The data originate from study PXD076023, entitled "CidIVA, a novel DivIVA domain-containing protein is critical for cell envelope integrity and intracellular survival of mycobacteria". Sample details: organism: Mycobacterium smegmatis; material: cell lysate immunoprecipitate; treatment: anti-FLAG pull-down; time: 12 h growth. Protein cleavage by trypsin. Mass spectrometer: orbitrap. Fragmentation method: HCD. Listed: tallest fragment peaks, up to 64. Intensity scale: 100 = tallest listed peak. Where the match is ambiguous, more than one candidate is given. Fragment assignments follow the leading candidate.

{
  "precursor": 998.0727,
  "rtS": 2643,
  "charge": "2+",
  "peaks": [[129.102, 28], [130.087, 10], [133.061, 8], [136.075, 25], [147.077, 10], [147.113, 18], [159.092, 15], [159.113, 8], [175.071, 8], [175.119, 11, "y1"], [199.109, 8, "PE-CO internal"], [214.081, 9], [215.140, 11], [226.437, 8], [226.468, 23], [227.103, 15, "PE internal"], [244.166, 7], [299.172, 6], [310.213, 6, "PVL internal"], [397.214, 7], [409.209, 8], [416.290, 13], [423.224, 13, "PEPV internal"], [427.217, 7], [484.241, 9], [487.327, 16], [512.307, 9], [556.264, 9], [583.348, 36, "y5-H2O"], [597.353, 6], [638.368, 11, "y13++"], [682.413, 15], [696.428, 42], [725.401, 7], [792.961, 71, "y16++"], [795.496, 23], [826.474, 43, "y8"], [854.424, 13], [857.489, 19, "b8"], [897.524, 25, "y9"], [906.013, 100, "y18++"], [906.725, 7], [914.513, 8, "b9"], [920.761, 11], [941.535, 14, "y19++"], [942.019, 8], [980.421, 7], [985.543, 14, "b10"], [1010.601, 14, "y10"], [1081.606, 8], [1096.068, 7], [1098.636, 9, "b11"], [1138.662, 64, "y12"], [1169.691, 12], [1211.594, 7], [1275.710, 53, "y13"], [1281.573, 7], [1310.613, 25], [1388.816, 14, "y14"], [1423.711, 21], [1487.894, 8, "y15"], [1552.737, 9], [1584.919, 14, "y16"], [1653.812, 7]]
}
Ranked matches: {"LAPEPVLHGALAPGAIIAER": "99%"}
PTMs: none
Monoisotopic mass: 1994.1313 Da
Bonds covered: 12 of 19
Order taken from the database: P3-E4, P13-E19